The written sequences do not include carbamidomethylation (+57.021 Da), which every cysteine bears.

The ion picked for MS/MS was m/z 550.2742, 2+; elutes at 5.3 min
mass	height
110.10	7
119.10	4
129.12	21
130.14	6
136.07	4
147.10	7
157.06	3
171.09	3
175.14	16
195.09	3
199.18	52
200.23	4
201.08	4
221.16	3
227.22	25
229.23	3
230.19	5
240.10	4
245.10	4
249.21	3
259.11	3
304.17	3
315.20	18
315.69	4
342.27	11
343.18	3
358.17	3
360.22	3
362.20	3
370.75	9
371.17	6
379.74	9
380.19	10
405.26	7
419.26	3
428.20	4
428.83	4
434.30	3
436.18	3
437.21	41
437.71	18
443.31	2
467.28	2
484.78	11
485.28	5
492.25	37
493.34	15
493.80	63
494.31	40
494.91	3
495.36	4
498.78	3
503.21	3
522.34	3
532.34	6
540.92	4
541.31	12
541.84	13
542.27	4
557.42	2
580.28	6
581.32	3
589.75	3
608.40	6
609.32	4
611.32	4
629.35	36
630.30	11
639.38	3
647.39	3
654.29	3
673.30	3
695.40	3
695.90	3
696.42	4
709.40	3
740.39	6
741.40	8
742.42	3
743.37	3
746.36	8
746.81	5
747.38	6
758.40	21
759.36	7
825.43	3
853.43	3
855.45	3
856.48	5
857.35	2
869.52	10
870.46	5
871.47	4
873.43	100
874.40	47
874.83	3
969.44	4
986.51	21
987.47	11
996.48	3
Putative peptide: ILDEHSTER
ID confidence: very strong, 99%
Chemical formula: C45H74N14O18
Mass error: +3.0 ppm
Backbone bonds with an ion: 8 of 8
Protein match: Helicase c2 (Nmar_0888, A9A273)
Residues: 303-311
Ions assigned:
| m/z | ion |
|---|---|
| 110.10 | Imm-H |
| 175.14 | y1+ |
| 199.18 | a2+ |
| 227.22 | b2+ |
| 304.17 | y2+ |
| 315.20 | y5++ |
| 342.27 | b3+ |
| 370.75 | y6-H2O++ |
| 379.74 | y6++ |
| 405.26 | y3+ |
| 437.21 | y7++ |
| 443.31 | a4+ |
| 484.78 | y8-H2O++ |
| 492.25 | y4+ |
| 493.34 | y4+ 13C |
| 493.80 | y8++ |
| 541.31 | p-H2O++ |
| 608.40 | b5+ |
| 611.32 | y5-H2O+ |
| 629.35 | y5+ |
| 630.30 | y5+ 13C |
| 695.40 | b6+ |
| 740.39 | y6-H2O+ |
| 741.40 | y6-NH3+ |
| 742.42 | y6-NH3+ 13C |
| 758.40 | y6+ |
| 759.36 | y6+ 13C |
| 855.45 | y7-H2O+ |
| 873.43 | y7+ |
| 874.40 | y7+ 13C |
| 969.44 | y8-NH3+ |
| 986.51 | y8+ |
| 987.47 | y8+ 13C |

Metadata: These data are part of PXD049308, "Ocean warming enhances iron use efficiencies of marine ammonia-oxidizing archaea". This sample is of Nitrosopumilus maritimus SCM1 origin. Recorded for this sample: strain: SCM1; material: whole cells; medium: trace metal clean medium with 1 mM ammonia. Peptides were produced with trypsin as the protease. These spectra were measured on Orbitrap Fusion. Fragment masses are of low resolution, good to about 0.5 m/z.